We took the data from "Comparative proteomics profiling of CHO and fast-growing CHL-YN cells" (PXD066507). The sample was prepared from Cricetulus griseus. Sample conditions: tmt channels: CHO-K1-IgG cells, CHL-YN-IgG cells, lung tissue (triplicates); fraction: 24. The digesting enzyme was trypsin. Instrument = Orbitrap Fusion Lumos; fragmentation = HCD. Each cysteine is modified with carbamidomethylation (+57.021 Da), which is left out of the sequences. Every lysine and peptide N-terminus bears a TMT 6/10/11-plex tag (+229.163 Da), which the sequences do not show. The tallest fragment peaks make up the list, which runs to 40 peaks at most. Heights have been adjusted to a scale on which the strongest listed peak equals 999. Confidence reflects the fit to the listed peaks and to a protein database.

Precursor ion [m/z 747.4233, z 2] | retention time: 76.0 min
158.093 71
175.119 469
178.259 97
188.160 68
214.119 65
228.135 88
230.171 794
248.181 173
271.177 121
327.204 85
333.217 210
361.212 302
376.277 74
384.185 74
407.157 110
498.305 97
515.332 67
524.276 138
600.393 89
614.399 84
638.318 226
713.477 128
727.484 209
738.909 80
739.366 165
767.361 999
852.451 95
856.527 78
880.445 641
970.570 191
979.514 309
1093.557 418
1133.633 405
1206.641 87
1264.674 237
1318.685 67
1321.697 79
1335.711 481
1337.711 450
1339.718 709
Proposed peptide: MYNEIVNLLR - very high
PTMs: only the fixed ones
Formula: C64[13C]4H113N16[15N]O18S
Theoretical neutral mass: 1492.8275 Da
Backbone bonds with an ion: 9 of 9
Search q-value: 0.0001
Observed mass: 1492.832 Da
Order taken from the database: none
Interpreted peaks:
767.361: b4
230.171: whole tag
880.445: b5
175.119: y1
1093.557: b7
1133.633: y9
979.514: b6
361.212: b1
638.318: b3
333.217: a1
727.484: y6
970.570: y8
739.366: a4
524.276: b2
271.177: y2-NH3
407.157: int(YNE)
498.305: y4-NH3
852.451: a5
228.135: int(NL)
1206.641: b8
327.204: int(IVN)
614.399: y5
738.909: precursor-NH3(2+)
856.527: y7
158.093: y1-NH3
515.332: y4
214.119: int(VN)